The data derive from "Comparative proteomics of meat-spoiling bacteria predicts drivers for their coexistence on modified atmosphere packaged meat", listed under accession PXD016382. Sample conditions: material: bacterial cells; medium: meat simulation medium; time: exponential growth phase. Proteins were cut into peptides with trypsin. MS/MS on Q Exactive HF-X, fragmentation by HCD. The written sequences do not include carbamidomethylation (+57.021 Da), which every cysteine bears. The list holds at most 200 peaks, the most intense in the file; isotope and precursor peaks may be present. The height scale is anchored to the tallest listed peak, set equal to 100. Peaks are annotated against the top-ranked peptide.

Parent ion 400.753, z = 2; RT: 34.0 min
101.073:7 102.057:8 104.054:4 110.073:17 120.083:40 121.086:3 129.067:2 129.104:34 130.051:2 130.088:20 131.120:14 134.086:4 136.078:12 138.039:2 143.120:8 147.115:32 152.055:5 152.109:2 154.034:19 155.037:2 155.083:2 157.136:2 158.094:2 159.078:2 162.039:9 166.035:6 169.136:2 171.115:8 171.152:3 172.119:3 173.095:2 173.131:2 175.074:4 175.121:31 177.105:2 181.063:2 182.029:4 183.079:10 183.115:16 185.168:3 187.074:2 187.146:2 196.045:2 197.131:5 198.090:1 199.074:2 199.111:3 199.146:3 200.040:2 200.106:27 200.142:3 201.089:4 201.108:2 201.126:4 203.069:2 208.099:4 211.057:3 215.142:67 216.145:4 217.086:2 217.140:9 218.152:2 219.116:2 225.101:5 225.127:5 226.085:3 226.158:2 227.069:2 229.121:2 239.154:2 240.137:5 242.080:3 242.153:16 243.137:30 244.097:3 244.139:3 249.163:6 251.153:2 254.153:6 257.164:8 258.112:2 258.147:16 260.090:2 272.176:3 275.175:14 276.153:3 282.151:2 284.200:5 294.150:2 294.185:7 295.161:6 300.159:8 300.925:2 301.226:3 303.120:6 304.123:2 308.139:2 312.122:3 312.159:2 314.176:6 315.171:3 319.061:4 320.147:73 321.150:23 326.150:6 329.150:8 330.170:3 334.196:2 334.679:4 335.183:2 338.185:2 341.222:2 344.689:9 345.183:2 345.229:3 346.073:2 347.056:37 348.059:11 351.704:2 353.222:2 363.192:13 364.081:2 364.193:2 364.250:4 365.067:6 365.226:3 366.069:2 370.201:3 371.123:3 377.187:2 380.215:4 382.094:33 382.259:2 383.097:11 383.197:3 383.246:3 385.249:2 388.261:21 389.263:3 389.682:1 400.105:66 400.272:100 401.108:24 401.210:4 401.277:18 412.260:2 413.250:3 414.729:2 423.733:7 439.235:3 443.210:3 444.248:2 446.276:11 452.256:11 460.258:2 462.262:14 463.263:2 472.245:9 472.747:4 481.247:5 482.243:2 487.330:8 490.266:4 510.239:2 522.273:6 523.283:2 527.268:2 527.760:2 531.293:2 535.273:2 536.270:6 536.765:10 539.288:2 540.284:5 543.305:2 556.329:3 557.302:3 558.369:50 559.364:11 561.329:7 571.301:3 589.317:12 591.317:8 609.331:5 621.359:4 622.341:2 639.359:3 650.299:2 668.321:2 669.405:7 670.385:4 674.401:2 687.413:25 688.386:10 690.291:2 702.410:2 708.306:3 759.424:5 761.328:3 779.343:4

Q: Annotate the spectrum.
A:
101.07: imm. Q
102.06: imm. E
129.10: y1-18
130.09: y1-17
147.12: y1
215.14: a2
216.15: a2 isotope
225.13: b2-18
243.14: b2
244.14: b2 isotope
257.16: y2-18
258.15: y2-17
275.18: y2
282.15: internal EAV-18
284.20: internal AVL
300.16: internal EAV
314.18: b3
341.22: internal VLQ
385.25: a4
388.26: y3
389.26: y3 isotope
412.26: internal AVLQ
413.25: b4
487.33: y4
558.37: y5
669.41: y6-18
670.39: y6-17
687.41: y6

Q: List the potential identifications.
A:
- LEAVLQK (secure, 99%)
Another precursor seems to contribute: LQDSGLHSAFK, charge 3, m/z 401.55; its peaks: b2 242.15, y2 294.19, y3 365.23, y4 452.26, y5 589.32, y7 759.42